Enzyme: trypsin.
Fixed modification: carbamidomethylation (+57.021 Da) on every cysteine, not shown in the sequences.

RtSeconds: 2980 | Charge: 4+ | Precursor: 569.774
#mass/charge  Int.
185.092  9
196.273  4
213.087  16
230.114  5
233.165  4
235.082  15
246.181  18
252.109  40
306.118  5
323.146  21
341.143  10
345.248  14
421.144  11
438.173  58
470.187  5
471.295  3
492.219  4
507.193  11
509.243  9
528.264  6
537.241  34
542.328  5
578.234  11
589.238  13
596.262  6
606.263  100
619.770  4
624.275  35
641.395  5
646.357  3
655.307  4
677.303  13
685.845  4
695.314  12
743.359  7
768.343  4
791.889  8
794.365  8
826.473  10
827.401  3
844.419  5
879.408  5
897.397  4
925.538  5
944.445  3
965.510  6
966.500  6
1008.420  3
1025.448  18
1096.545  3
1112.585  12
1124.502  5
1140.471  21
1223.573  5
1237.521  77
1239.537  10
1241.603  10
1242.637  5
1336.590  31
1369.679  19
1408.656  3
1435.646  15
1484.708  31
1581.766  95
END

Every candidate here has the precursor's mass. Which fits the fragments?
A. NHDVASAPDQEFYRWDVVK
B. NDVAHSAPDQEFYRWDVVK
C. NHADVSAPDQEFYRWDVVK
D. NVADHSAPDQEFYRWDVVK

(C)
For the b and y ions, the match counts are 13 for A, 12 for B, 15 for C and 12 for D.

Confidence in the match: 0.99
Peaks accounted for:
246.181,y2
345.248,y3
646.357,y5
965.510,y7
1112.585,y8
1369.679,y10
1484.708,y11
1581.766,y12
252.109,b2
323.146,b3
438.173,b4
537.241,b5
624.275,b6
695.314,b7
606.263,b15³⁺
235.082,b2-NH3
306.118,b3-NH3
421.144,b4-NH3
677.303,b7-H2O
509.243,a5
185.092,internal PD-CO
213.087,internal PD
341.143,internal PDQ
470.187,internal PDQE